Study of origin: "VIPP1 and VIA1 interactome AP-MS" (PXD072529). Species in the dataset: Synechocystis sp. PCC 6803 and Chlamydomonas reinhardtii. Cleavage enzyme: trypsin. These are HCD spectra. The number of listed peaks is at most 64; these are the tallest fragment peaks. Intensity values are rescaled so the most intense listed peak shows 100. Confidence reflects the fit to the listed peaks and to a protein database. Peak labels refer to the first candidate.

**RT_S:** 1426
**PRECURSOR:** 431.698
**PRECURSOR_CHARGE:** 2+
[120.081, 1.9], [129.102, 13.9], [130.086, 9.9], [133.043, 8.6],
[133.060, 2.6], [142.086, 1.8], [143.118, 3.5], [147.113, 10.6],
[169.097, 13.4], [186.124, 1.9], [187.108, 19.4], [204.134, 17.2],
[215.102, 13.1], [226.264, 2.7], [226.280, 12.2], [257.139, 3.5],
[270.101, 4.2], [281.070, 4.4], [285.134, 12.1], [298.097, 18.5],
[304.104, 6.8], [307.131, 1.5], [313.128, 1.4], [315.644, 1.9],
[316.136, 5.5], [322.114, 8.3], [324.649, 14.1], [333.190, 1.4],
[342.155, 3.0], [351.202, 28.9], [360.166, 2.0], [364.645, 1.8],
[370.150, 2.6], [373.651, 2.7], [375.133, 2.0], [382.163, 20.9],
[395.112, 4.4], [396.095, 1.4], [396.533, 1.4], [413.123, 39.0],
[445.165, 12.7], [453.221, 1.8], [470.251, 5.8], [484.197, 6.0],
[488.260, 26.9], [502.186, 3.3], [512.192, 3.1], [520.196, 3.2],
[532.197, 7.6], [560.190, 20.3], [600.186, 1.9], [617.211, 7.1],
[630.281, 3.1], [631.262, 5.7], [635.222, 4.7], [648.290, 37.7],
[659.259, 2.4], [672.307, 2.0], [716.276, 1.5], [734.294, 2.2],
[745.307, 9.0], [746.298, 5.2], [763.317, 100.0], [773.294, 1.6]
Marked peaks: 120.081 -> imm(F); 129.102 -> y1-H2O; 130.086 -> y1-NH3; 133.043 -> imm(C(cam)); 147.113 -> y1; 186.124 -> y2-H2O; 187.108 -> a2; 204.134 -> y2; 215.102 -> b2; 257.139 -> HF-CO internal; 270.101 -> C[Carbamidomethyl]H-CO internal; 285.134 -> HF internal; 298.097 -> C[Carbamidomethyl]H internal; 316.136 -> y5-NH3 2+; 324.649 -> y5 2+; 333.190 -> y3-H2O; 342.155 -> HFG internal; 351.202 -> y3; 373.651 -> y6-NH3 2+; 375.133 -> b3; 382.163 -> y6 2+; 413.123 -> DC[Carbamidomethyl]H internal; 445.165 -> C[Carbamidomethyl]HF internal; 470.251 -> y4-H2O; 484.197 -> a4; 488.260 -> y4; 502.186 -> C[Carbamidomethyl]HFG internal; 512.192 -> b4; 560.190 -> DC[Carbamidomethyl]HF internal; 631.262 -> y5-NH3; 648.290 -> y5; 659.259 -> b5; 716.276 -> b6; 745.307 -> y6-H2O; 746.298 -> y6-NH3; 763.317 -> y6
Peptide call: VDC[Carbamidomethyl]HFGK, confident, 99%
Elemental formula: C37H55N11O11S
Calculated monoisotopic mass: 861.3803 Da
Intensity explained: 82%
Source protein: Large ribosomal subunit protein uL6 alpha-beta domain-containing protein (CHLRE_12g494050v5, A8JDP4)
Species: Chlamydomonas reinhardtii
Precursor neutral mass: 861.381 Da